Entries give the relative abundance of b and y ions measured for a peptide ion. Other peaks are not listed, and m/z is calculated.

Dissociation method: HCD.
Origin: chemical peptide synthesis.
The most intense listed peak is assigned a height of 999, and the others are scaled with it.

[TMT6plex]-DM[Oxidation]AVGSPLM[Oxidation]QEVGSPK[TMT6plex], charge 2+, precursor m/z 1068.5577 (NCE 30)
345.197 250 b1
376.276 90 y1
473.328 999 y2
492.233 70 b2
560.361 150 y3
563.270 140 b3
617.382 440 y4
662.338 240 b4
665.866 30 y10²⁺
716.450 180 y5
719.360 70 b5
806.392 230 b6
845.493 70 y6
973.552 70 y7
1016.528 60 b8
1120.587 20 y8
1330.724 90 y10
1417.756 20 y11
1420.665 20 b11
1474.777 60 y12
1519.733 20 b12
1573.846 10 y13
1663.787 20 b14

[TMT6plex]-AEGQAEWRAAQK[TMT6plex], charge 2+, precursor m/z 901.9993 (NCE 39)
301.207 649 b1
376.276 779 y1
430.250 769 b2
487.271 290 b3
494.798 519 y6²⁺
504.334 280 y2
575.371 370 y3
579.299 150 b8²⁺
594.838 70 y8²⁺
614.817 60 b9²⁺
615.330 599 b4
646.409 569 y4
650.336 100 b10²⁺
658.867 120 y9²⁺
686.367 430 b5
687.378 839 y10²⁺
714.365 170 b11²⁺
802.510 100 y5
815.410 999 b6
988.589 609 y6
1001.489 130 b7
1117.632 100 y7
1157.590 180 b8
1188.669 170 y8
1373.749 270 y10
1502.791 160 y11

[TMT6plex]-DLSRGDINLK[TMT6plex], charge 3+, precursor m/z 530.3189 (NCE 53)
302.205 10 y3²⁺
345.197 999 b1
351.211 50 b4²⁺
376.276 519 y1
379.722 20 b5²⁺
437.235 280 b6²⁺
458.281 360 b2
489.360 140 y2
493.777 10 b7²⁺
545.313 190 b3
550.799 20 b8²⁺
603.403 80 y3
607.341 20 b9²⁺
758.436 10 b5
873.463 30 b6
888.535 20 y6

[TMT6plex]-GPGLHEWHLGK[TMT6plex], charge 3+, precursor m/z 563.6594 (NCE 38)
287.192 50 b1
342.224 290 y4²⁺
346.208 440 b5²⁺
376.276 130 y1
410.729 639 b6²⁺
433.297 999 y2
441.266 90 b3
499.785 20 y6²⁺
503.769 150 b7²⁺
546.381 859 y3
554.350 539 b4
568.314 30 y7²⁺
572.298 180 b8²⁺
628.841 30 b9²⁺
657.351 10 b10²⁺
683.440 270 y4
691.409 200 b5
701.893 30 y10²⁺
820.451 270 b6
869.519 70 y5
998.562 20 y6
1006.531 100 b7

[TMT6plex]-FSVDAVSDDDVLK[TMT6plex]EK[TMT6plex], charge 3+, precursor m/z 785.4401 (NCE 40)
376.276 390 y1
377.239 310 b1
431.792 90 y3²⁺
464.271 370 b2
488.334 110 y4²⁺
505.318 310 y2
537.868 350 y5²⁺
563.339 160 b3
595.381 210 y6²⁺
652.895 150 y7²⁺
678.366 999 b4
749.403 460 b5
753.924 140 y9²⁺
803.459 40 y10²⁺
838.977 100 y11²⁺
848.472 260 b6
862.576 170 y3
896.491 50 y12²⁺
925.501 40 b13²⁺
935.504 50 b7
946.025 20 y13²⁺
975.660 170 y4
989.541 50 y14²⁺
990.022 70 b14²⁺
1050.531 120 b8
1074.729 80 y5
1165.557 130 b9
1189.756 40 y6
1280.584 270 b10
1304.783 30 y7
1379.653 60 b11
1419.810 30 y8
1492.737 30 b12
1506.842 110 y9
1605.910 30 y10
1676.947 20 y11

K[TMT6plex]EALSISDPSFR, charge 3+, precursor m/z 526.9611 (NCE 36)
175.119 160 y1
253.640 30 y4²⁺
279.676 10 b3²⁺
322.187 10 y2
379.734 30 b5²⁺
409.219 20 y3
487.308 270 b2
506.272 999 y4
558.345 500 b3
621.299 50 y5
671.429 120 b4
708.331 250 y6
758.461 150 b5
821.415 80 y7
908.447 150 y8
1021.531 10 y9

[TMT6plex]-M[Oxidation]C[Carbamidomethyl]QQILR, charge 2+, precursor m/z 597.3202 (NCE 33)
175.119 999 y1
288.203 80 y2
377.206 100 b1
401.287 50 y3
529.346 60 y4
537.236 40 b2
657.404 90 y5
665.295 60 b3
793.353 180 b4
817.435 160 y6
906.438 180 b5
1019.522 120 b6

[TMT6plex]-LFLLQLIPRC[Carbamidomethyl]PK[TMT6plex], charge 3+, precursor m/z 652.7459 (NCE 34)
343.254 696 b1
376.276 303 y1
395.234 71 y4²⁺
443.760 410 y5²⁺
473.328 410 y2
490.323 285 b2
500.302 143 y6²⁺
556.844 125 y7²⁺
603.407 464 b3
620.873 161 y8²⁺
662.439 446 b9²⁺
677.416 250 y9²⁺
716.491 250 b4
733.958 410 y10²⁺
807.492 999 y11²⁺
844.549 482 b5
886.513 321 y5
957.633 392 b6
1070.718 214 b7